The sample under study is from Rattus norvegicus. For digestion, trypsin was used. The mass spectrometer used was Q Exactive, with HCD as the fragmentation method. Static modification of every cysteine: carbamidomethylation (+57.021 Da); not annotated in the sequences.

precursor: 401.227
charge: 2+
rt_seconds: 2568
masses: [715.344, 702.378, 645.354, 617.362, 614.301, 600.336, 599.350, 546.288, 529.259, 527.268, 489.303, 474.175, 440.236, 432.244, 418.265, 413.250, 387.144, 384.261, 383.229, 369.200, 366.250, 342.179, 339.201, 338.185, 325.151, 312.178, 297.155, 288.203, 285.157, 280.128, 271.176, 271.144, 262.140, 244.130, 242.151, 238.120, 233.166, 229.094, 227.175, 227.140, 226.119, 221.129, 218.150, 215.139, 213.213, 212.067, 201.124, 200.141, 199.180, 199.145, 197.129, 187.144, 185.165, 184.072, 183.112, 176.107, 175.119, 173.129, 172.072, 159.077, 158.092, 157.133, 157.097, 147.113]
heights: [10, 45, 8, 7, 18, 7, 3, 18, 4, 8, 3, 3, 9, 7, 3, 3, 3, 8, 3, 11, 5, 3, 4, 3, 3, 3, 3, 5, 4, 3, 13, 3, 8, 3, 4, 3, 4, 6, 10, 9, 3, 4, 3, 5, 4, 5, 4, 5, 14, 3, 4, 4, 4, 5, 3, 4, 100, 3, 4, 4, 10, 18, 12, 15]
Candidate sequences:
- VGVNGLDK | 99%
Elemental formula: C34H60N10O12
Explained intensity: 24%
Source protein: Osteoclast-stimulating factor 1 (Ostf1, Q6P686)
Residues: 97-104
Organism: Rattus norvegicus
Residues the ladder does not order: G5-L6
Matched peaks:
147.113	y1
262.140	y2
432.244	y4
546.288	y5
645.354	y6
702.378	y7
157.097	b2
244.130	y2-H2O
529.259	y5-NH3
285.157	int NGL
Probable co-eluting peptide: NNLFTSSAGHR [z=3] - y1 175.119, b2 229.094, y2 312.178, b3 342.179, y3 369.200, y4 440.236, y5 527.268, y6 614.301, y7 715.344